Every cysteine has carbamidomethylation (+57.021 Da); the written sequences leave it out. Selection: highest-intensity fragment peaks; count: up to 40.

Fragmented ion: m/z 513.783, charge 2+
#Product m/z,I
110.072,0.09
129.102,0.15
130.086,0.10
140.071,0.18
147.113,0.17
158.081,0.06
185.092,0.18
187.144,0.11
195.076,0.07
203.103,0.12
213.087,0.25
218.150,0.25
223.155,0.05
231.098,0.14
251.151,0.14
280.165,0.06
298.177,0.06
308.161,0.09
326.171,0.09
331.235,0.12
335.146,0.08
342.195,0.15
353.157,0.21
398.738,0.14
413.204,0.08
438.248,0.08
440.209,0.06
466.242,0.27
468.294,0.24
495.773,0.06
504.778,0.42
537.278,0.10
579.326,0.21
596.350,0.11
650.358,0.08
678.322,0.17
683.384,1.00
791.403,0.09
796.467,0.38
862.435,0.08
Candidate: ETISQHIAK, probability 99%
Modifications: none | Elemental formula: C44H75N13O15 | Intensity explained: 82% | Precursor neutral mass: 1025.551 Da | Order not shown by the fragments: E1-T2
Fragment ions: 683.38: y6, 504.78: p-H2O^2, 796.47: y7, 466.24: internal ISQH, 218.15: y2, 213.09: b2-H2O, 468.29: y4, 353.16: internal SQH, 579.33: y5-NH3, 678.32: b6-H2O, 147.11: y1, 129.10: y1-H2O, 342.20: y6^2, 398.74: y7^2, 251.15: internal HI, 231.10: b2, 331.24: y3, 203.10: a2, 596.35: y5, 130.09: y1-NH3, 791.40: b7-H2O, 110.07: immonium H, 326.17: b3-H2O, 862.44: b8-H2O, 335.15: internal SQH-H2O, 413.20: b4-H2O, 223.16: internal HI-CO

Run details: Derived from Homo sapiens. MS2 fragmentation method: HCD.